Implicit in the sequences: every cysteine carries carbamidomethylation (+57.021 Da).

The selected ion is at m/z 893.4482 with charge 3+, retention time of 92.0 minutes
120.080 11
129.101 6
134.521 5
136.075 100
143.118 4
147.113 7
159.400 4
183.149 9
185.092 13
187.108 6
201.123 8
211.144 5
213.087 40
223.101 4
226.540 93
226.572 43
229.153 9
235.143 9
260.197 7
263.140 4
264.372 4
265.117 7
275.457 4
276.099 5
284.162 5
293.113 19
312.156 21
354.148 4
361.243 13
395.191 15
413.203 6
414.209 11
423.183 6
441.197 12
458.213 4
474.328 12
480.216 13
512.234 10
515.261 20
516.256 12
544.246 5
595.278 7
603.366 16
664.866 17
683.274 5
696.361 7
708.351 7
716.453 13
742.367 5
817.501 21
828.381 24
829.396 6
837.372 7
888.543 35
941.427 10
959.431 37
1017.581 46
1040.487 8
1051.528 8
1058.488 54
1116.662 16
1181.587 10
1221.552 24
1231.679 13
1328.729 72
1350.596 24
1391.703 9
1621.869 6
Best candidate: YIHTPSEMVYEPDVEATIELTIK, probability 99%
PTMs: none; Chemical formula: C121H188N26O40S; Calculated mass: 2677.3197 Da; Precursor error: +1.2 ppm; Share of listed intensity explained: 69%; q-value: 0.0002; Protein: M42 family peptidase (CBS1_07220, A0AAE5XCM4); Residues: 306-328; Order taken from the database: Y1-H3, P5-E7
Ion assignments:
| m/z | ion |
|---|---|
| 147.113 | y1 |
| 260.197 | y2 |
| 361.243 | y3 |
| 474.328 | y4 |
| 603.366 | y5 |
| 716.453 | y6 |
| 817.501 | y7 |
| 888.543 | y8 |
| 1017.581 | y9 |
| 1116.662 | y10 |
| 1231.679 | y11 |
| 1328.729 | y12 |
| 664.866 | y12(2+) |
| 414.209 | b3 |
| 515.261 | b4 |
| 828.381 | b7 |
| 959.431 | b8 |
| 480.216 | b8(2+) |
| 1058.488 | b9 |
| 1221.552 | b10 |
| 1350.596 | b11 |
| 129.101 | y1-H2O |
| 229.153 | y4-NH3(2+) |
| 941.427 | b8-H2O |
| 1040.487 | b9-H2O |
| 185.092 | int(PS) |
| 213.087 | int(PD) |
| 235.143 | int(VY-CO) |
| 263.140 | int(VY) |
| 265.117 | int(YE-CO) |
| 293.113 | int(YE) |
| 312.156 | int(PDV) |
| 441.197 | int(EPDV) |
| 512.234 | int(PDVEA) |
| 544.246 | int(PSEMV) |
| 136.075 | immonium Y |

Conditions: The sample was taken from Fervidobacterium changbaicum. Recorded for this sample: strain: CBS-1; genome: CP026721. The proteins underwent trypsin digestion. Instrument of acquisition: Orbitrap Exploris 480.